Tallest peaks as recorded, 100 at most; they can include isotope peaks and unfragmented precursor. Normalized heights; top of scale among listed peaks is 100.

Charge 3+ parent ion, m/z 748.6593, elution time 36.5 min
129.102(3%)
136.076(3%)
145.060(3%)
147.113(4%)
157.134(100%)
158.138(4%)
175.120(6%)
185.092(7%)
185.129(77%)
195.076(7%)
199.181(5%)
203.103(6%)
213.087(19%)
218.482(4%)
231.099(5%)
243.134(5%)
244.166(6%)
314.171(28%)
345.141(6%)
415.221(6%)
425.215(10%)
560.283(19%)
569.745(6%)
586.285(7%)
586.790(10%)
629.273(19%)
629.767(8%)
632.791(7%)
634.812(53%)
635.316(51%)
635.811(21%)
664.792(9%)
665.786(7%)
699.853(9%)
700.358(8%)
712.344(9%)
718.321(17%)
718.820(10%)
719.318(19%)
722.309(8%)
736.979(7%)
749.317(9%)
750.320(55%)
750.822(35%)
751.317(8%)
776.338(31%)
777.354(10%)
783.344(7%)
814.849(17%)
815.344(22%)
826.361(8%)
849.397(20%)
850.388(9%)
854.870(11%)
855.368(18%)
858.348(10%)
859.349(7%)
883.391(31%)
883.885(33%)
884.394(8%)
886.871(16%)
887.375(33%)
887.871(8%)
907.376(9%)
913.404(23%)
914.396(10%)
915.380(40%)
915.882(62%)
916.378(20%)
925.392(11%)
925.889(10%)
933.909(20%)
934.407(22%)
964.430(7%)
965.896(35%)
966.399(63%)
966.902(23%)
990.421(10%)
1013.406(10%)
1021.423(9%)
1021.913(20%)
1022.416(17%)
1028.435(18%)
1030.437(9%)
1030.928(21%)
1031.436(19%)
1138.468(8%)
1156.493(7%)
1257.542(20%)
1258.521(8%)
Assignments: 175.120 y1 +R, 425.215 y3 +YS, 719.318 y5 +FM[Oxidation], 776.338 y6 +G, 913.404 y7 +H, 1028.435 y8 +D, 1156.493 y9 +Q, 1257.542 y10 +T, 629.273 y10^2+, 664.792 y11^2+ +A, 750.320 y13^2+ +GN, 814.849 y14^2+ +E, 858.348 y15^2+ +S, 886.871 y16^2+ +G, 915.380 y17^2+ +G, 965.896 y18^2+ +T, 1030.437 y19^2+ +E, 185.129 b2 +AL, 314.171 b3 +E, 415.221 b4 +T, 712.344 y6-CH4SO, 849.397 y7-CH4SO, 964.430 y8-CH4SO, 1138.468 y9-H2O, 569.745 y9-H2O^2+, 632.791 y11-CH4SO^2+, 718.321 y13-CH4SO^2+, 826.361 y15-CH4SO^2+, 854.870 y16-CH4SO^2+, 933.909 y18-CH4SO^2+, 1021.423 y19-H2O^2+, 1021.913 y19-NH3^2+, 157.134 a2, 145.060 int. GS, 203.103 int. ET-CO, 213.087 int. ET-H2O, 231.099 int. ET, 243.134 int. LE, 345.141 int. TQD, 136.076 immonium Y, 158.138 a2 isotope, 718.820 y13-CH4SO^2+ isotope, 750.822 y13^2+ isotope, 751.317 y13^2+ 2nd isotope, 815.344 y14^2+ isotope, 855.368 y16-CH4SO^2+ isotope, 887.375 y16^2+ isotope, 887.871 y16^2+ 2nd isotope, 915.882 y17^2+ isotope, 916.378 y17^2+ 2nd isotope, 934.407 y18-CH4SO^2+ isotope, 966.399 y18^2+ isotope, 966.902 y18^2+ 2nd isotope, 1022.416 y19-NH3^2+ isotope
Putative peptide: ALETGGSEGNATQDHGFM[Oxidation]YSR
Chance of being right: 99%
Not ruled out: none in contention
Molecular formula: C92H138N28O36S; Calculated monoisotopic mass: 2242.9549 Da; Matched intensity: 70%; Bonds covered: 16 of 20; Measured neutral mass: 2242.956 Da; Order not shown by the fragments: A1-L2, G9-N10, F17-M18, Y19-S20

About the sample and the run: The proteins were cleaved with trypsin. Instrument: Q Exactive; fragmentation: HCD.